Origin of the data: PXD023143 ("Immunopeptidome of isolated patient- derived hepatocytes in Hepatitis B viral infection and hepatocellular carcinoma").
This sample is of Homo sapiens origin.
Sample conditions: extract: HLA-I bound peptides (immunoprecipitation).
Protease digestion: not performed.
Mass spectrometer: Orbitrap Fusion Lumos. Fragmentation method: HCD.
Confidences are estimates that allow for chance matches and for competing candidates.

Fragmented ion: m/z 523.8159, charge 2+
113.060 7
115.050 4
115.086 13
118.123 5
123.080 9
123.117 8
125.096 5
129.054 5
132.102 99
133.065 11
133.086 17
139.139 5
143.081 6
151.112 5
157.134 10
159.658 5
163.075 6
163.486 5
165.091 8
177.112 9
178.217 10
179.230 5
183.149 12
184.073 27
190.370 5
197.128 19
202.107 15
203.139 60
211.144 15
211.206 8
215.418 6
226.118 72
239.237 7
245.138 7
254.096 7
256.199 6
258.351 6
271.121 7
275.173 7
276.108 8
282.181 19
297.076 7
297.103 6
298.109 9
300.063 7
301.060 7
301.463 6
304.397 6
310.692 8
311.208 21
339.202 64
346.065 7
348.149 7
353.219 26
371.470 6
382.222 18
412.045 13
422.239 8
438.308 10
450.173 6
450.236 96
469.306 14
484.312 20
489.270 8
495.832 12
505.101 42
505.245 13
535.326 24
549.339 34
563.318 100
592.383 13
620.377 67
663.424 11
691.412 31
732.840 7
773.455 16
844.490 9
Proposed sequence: (-17.03)-QLPQLPLAAL (confidence 98%)
Calculated mass: 1045.6172 Da; Precursor mass error: +0.1 ppm; Intensity explained: 50%; Bonds covered: 5 of 9; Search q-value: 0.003; Protein: 40-kDa huntingtin-associated protein (F8A1, P23610); Protein positions: 172-181; Species: Homo sapiens; Measured neutral mass: 1045.617 Da
Identified fragments: y1 (132.102), y2 (203.139), y5 (484.312), b4 (450.236), b5 (563.318), b7 (773.455), b8 (844.490), a2 (197.128), a4 (422.239), a5 (535.326), PLA internal (282.181), LPQ internal (339.202), PLAA internal (353.219), PQLPL internal (549.339), PQLPLA internal (620.377)